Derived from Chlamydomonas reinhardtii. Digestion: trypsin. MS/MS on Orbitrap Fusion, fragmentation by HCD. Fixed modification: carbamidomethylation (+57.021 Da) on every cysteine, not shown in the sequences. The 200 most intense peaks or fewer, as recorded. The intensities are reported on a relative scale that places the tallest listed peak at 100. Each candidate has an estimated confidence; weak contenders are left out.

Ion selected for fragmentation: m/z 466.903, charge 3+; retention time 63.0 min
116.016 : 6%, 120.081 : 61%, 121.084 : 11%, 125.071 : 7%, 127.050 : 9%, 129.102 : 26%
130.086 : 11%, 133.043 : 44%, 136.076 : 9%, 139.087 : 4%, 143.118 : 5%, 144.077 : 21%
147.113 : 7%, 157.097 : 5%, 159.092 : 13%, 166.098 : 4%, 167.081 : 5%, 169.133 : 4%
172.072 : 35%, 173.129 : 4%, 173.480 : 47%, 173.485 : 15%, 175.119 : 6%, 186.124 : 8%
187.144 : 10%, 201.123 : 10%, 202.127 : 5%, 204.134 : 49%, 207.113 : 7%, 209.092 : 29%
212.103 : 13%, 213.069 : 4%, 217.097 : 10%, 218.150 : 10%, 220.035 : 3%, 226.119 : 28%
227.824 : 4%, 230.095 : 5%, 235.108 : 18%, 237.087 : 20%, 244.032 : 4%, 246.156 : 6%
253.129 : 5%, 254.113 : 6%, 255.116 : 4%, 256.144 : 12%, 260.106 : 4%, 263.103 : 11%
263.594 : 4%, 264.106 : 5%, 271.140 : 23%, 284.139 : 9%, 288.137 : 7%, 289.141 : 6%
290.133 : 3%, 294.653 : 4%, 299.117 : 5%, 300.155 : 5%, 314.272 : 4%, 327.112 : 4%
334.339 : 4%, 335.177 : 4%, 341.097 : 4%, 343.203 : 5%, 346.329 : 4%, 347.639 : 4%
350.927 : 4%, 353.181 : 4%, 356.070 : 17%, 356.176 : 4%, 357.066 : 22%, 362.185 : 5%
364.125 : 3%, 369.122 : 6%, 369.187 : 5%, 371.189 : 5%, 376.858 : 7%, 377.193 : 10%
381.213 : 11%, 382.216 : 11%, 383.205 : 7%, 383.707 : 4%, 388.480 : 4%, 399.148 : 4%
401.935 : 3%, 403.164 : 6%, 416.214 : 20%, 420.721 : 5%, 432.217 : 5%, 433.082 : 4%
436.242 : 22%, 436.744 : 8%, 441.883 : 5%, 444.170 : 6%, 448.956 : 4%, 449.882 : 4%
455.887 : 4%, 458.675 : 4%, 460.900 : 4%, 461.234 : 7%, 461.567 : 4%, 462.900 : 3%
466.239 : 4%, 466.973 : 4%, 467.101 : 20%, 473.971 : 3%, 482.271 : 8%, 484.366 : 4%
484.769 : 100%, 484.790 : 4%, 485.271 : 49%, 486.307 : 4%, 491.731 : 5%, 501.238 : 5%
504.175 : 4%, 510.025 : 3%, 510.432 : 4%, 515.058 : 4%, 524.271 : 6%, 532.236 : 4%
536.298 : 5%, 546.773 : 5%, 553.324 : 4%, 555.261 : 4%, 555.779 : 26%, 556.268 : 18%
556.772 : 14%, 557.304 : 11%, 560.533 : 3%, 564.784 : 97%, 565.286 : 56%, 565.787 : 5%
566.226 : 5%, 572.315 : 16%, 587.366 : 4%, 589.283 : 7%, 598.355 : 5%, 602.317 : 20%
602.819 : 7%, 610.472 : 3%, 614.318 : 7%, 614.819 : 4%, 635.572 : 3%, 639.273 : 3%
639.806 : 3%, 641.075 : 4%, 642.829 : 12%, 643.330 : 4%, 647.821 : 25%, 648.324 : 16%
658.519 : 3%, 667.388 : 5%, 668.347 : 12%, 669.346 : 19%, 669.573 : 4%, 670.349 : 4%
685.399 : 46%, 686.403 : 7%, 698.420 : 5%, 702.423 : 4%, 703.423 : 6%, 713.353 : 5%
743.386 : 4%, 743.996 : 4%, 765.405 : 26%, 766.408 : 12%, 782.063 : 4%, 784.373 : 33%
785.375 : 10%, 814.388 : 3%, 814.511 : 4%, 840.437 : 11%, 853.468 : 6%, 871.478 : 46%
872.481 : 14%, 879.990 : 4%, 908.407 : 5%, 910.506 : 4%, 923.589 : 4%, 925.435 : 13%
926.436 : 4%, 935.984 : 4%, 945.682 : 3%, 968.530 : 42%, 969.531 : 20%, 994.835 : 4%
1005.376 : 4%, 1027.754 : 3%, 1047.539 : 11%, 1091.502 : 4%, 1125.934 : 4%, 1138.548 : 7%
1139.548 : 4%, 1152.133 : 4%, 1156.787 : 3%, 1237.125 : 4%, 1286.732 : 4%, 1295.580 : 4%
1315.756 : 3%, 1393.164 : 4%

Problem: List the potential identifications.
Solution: NGVCPWLRPDGK [0.99]

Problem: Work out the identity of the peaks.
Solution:
y8²⁺ 484.769
y9²⁺ 564.784
y9²⁺ iso1 565.286
y2 204.134
y8²⁺ iso1 485.271
y7 871.478
y6 685.399
imm. C(cam) 133.043
y8 968.530
b2 172.072
int PWLRPD 765.405
y9-H2O²⁺ 555.779
y1-H2O 129.102
b3 271.140
y7²⁺ 436.242
a2 144.077
y8 iso1 969.531
y4 416.214
y9-NH3²⁺ 556.268
y5 572.315
y9-NH3²⁺ iso1 556.772
y7 iso1 872.481
imm. W 159.092
int PWLRPD iso1 766.408
y11²⁺ 642.829
int PW-CO 256.144
y1-NH3 130.086
y9³⁺ iso1 377.193
int PW 284.139
int LRPD 482.271
y7²⁺ iso1 436.744
y2-H2O 186.124
y1 147.113
y10²⁺ 614.318
y9³⁺ 376.858
y6 iso1 686.403
b10-H2O²⁺ 589.283
y7-H2O 853.468
int CPW 444.170
b3-NH3 254.113
y9²⁺ iso2 565.787
int GV 157.097
y6-H2O 667.388
int RPD 369.187
b3-H2O 253.129
y6²⁺ 343.203
parent-H2O³⁺ 460.900
int VC 260.106
y11²⁺ iso1 643.330
y10²⁺ iso1 614.819
int PWLR 553.324